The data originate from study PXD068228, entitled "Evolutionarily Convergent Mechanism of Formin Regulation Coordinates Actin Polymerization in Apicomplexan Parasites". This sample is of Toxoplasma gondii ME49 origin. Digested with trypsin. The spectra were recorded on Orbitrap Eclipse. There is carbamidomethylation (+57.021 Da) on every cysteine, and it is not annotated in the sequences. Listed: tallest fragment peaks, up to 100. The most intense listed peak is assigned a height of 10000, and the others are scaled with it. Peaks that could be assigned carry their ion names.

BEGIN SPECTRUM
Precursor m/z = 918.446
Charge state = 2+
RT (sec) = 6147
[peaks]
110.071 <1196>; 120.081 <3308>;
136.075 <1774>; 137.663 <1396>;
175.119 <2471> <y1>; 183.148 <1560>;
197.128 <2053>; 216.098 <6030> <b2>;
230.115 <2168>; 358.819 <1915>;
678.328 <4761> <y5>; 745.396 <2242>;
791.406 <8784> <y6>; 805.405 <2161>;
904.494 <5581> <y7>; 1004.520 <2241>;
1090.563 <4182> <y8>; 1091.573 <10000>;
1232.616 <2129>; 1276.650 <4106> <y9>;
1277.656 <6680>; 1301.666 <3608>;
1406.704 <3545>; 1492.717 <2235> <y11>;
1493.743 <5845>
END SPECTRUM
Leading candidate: SQQSEWWLLTELCR
Certainty: 0.99
Modified residues: only the fixed ones
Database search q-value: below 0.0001
Protein's organism: Toxoplasma gondii
Precursor neutral mass: 1834.877 Da
Order taken from the database: S1-Q2, S4-E5, T10-C13